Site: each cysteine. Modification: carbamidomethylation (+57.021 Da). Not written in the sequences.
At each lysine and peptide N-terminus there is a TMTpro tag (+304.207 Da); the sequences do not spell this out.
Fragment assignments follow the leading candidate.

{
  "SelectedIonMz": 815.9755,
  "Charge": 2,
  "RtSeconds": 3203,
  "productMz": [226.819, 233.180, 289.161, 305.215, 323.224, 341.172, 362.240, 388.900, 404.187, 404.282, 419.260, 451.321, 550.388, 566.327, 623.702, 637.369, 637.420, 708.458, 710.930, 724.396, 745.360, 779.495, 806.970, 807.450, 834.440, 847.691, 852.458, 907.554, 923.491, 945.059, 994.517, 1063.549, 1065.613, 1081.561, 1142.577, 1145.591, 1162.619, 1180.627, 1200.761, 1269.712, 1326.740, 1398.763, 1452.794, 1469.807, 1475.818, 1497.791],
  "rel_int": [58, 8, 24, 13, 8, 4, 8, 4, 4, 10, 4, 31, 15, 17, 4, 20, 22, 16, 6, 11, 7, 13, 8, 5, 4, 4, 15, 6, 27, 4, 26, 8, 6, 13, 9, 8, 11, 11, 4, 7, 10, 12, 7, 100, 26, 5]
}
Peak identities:
- 451.321: y1 +K
- 550.388: y2 +V
- 637.420: y3 +S
- 708.458: y4 +A
- 779.495: y5 +A
- 907.554: y6 +Q
- 1065.613: y8 +AS
- 1269.712: y10 +GF
- 362.240: b1 +G
- 419.260: b2 +G
- 566.327: b3 +F
- 637.369: b4 +A
- 724.396: b5 +S
- 852.458: b6 +Q
- 923.491: b7 +A
- 1081.561: b9 +AS
- 1180.627: b10 +V
- 834.440: b6-H2O
- 1063.549: b9-H2O
- 1162.619: b10-H2O
- 806.970: prec-H2O++
- 305.215: cleaved tag
Plausible peptides:
1. GGFASQAASVK, very strong, 99%
Formula: C60[13C]14H121N15[15N]4O21
Calculated monoisotopic mass: 1629.9336 Da
Precursor mass error: +1.8 ppm
Bonds covered: 10 of 10
From protein: Outer membrane protein beta-barrel domain-containing protein (Bd1000, Q6MP64)
Location: 143-153
Neutral mass: 1629.936 Da
Order not shown by the fragments: none

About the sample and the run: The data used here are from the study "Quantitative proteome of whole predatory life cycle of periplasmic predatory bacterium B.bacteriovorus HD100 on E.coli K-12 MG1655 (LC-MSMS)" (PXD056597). The sample material stems from Bdellovibrio bacteriovorus HD100. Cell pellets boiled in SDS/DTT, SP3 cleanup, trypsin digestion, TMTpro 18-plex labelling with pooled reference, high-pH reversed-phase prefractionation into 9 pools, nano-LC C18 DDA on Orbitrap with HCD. Sample conditions: strain: HD100 and K-12 MG1655; material: cell pellet; genotype: wild type; medium: Ca/HEPES buffer. Digestion: trypsin. Mass spectrometer used: Orbitrap Fusion Lumos.